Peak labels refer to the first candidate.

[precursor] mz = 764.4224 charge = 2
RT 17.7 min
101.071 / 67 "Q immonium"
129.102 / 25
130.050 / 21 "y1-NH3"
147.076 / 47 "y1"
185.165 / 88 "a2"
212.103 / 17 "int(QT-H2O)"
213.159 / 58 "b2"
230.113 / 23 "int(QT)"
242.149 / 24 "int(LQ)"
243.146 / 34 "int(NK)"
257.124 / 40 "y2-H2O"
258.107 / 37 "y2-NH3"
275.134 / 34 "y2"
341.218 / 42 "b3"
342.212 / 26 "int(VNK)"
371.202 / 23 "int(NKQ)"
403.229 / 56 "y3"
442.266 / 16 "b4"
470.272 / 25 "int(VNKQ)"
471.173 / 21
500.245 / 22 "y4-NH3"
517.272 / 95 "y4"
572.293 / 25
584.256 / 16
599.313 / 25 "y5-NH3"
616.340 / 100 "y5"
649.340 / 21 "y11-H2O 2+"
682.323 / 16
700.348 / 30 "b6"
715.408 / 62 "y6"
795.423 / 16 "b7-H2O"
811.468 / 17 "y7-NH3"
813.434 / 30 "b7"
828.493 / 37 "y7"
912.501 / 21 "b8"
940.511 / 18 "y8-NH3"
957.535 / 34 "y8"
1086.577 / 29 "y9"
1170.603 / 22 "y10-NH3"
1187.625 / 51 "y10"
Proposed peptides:
#1 VLQTEELVVNKQQ	near certain
Mods: none | Theoretical neutral mass: 1526.8304 Da | Error: -0.1 ppm | Explained intensity: 93% | From protein: Semenogelin-2 (SEMG2, Q02383) | Taxon: Homo sapiens | Measured neutral mass: 1526.830 Da

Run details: Species: Homo sapiens. Sample details: material: sperm; extract: acid-extracted protamines, gel bands of protamine 1 and 2. Protein digestion was performed with chymotrypsin. Instrument used: Orbitrap Fusion Lumos.